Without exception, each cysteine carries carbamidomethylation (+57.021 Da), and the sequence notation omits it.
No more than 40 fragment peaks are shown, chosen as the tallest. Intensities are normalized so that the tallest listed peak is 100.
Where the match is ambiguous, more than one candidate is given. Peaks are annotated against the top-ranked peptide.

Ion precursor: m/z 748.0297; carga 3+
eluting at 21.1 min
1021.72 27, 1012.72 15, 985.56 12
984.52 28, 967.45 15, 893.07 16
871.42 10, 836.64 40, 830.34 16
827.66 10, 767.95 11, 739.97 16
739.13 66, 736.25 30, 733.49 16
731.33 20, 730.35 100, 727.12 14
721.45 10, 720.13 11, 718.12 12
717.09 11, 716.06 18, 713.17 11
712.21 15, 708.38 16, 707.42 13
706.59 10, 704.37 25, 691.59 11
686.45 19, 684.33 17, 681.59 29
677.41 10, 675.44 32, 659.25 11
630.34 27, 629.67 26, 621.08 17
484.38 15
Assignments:
830.34 y7
967.45 y8
686.45 y12(2+)
767.95 y13(2+)
836.64 y14(2+)
893.07 y15(2+)
1021.72 y17(2+)
708.38 b6
871.42 b7
984.52 b8
985.56 b8 13C
Assignment: TVEQLHYIPGHHTCYTASK
Probability: 0.90
Chemical formula: C99H148N28O30S
Calculated mass: 2241.0637 Da
Error: +1.6 ppm
Matched intensity: 25%
Observed mass: 2241.067 Da

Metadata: The mass spectrometer used was Orbitrap Fusion ETD, with CID as the fragmentation method. Fragment m/z values are accurate only to about 0.5. These are synthetic peptides, not a digest.